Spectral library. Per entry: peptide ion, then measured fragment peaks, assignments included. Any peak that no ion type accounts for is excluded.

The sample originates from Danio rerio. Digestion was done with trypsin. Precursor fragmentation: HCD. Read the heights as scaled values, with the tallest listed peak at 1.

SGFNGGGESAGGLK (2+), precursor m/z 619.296
129.103/0.127 (y1-H2O)
130.087/0.069 (y1-NH3)
145.061/0.104 (b2)
147.113/0.152 (y1)
172.072/0.053 (internal NG)
177.103/0.144 (internal GF-CO)
187.072/0.030 (internal GE)
205.098/0.063 (internal GF)
234.124/0.031 (internal FN-CO)
260.198/0.040 (y2)
262.119/0.156 (internal FN)
274.119/0.068 (b3-H2O)
292.130/0.180 (b3)
317.219/0.091 (y3)
319.141/0.054 (internal GFN)
374.241/0.270 (y4)
388.164/0.036 (b4-H2O)
389.146/0.092 (b4-NH3)
406.174/0.037 (b4)
445.278/0.165 (y5)
446.168/0.053 (b5-NH3)
463.195/0.030 (b5)
532.310/0.340 (y6)
610.285/0.029 (parent-H2O²⁺)
643.342/0.030 (y7-H2O)
661.352/0.124 (y7)
700.363/0.027 (y8-H2O)
718.375/0.358 (y8)
775.396/0.470 (y9)
814.408/0.037 (y10-H2O)
832.418/1.000 (y10)
928.457/0.027 (y11-H2O)
929.435/0.376 (y11-NH3)
946.461/0.584 (y11)
1076.506/0.058 (y12-NH3)
1093.534/0.031 (y12)
Match probability: 0.99